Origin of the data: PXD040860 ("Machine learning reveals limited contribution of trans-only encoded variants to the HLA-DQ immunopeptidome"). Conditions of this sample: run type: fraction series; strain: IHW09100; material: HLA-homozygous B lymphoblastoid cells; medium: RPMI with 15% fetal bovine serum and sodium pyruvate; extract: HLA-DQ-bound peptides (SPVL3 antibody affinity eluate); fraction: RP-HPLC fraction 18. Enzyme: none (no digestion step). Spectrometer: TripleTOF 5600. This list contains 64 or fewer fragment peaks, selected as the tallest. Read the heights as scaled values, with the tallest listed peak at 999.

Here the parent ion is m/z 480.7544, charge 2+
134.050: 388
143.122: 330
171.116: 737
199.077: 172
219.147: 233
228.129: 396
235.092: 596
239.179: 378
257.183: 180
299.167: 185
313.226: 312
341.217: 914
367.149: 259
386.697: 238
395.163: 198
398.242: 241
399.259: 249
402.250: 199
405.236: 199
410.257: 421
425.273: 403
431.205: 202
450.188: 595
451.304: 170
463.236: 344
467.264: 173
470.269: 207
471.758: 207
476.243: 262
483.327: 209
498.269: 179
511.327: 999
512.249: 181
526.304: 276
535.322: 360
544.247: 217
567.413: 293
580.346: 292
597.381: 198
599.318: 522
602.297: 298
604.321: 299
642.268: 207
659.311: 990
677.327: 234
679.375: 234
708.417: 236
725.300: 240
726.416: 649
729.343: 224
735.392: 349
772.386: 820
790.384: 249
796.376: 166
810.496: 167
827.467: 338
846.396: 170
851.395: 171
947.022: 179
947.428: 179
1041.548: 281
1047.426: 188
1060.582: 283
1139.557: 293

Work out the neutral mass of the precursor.
Computed: 959.494 Da. Method: (m/z − 1.00728) × 2.

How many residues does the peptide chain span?
10 residues in total.

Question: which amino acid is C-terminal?
It is aspartate (D).

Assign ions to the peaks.
y2 +TD = 235.09 | y4 +SQ = 450.19 | y7 +GGL = 677.33 | y8 +L = 790.38 | b2 +AV = 171.12 | b4 +LG = 341.22 | b5 +G = 398.24 | b6 +L = 511.33 | b8 +SQ = 726.42 | b9 +T = 827.47 | y7-H2O = 659.31 | y8-H2O = 772.39 | b7-H2O = 580.35 | b8-H2O = 708.42 | a4 = 313.23 | prec-H2O++ = 471.76

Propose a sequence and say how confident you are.
1) AVLGGLSQTD, 99%

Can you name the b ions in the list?
b2, b4, b5, b6, b8 and b9.

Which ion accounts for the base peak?
At m/z 511.327: b6, corresponding to the first 6 residues (AVLGGL), charge 1+.

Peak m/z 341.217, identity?
m/z 341.217: b4, the first 4 residues (AVLG), charge 1+.